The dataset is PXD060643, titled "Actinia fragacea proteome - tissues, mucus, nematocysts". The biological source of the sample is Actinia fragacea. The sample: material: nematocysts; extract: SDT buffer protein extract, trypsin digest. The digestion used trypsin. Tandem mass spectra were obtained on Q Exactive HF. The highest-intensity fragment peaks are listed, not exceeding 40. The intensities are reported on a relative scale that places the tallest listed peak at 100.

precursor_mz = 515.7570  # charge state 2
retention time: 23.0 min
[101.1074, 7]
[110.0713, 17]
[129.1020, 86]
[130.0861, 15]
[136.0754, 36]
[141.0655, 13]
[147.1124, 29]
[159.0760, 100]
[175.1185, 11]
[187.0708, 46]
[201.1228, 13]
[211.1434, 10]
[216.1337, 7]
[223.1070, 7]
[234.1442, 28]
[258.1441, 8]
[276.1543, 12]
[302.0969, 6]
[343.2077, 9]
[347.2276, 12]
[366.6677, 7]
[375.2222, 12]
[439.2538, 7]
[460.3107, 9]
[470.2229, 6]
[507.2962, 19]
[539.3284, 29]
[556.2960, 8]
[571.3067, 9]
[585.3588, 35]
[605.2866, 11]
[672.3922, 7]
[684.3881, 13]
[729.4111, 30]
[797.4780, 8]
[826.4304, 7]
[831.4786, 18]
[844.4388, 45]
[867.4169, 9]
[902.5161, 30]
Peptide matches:
  DADGSPLVEK [99%]
PTMs: none
Chemical formula: C43H71N11O18
Precursor error: +1.5 ppm
Explained intensity: 58%
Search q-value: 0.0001
Protein match: 6-phosphogluconate dehydrogenase, decarboxylating (LOC116298045, A0A6P8IBN0)
Fragment ions:
a2	159.0760
y1-H2O	129.1020
b2	187.0708
y8	844.4388
y5	585.3588
y7	729.4111
y1	147.1124
y1-NH3	130.0861
y3	375.2222
y2	276.1543
internal-PL	211.1434
y2-H2O	258.1441
y6	672.3922
y8-H2O	826.4304
internal-PLVE	439.2538
Imm-K	101.1074
b3	302.0969
Another precursor seems to contribute: KAEEILLSK [z=2] - y2 234.1442, y3 347.2276, y4 460.3107, b5 571.3067, b6 684.3881, b7 797.4780, y7 831.4786, y8 902.5161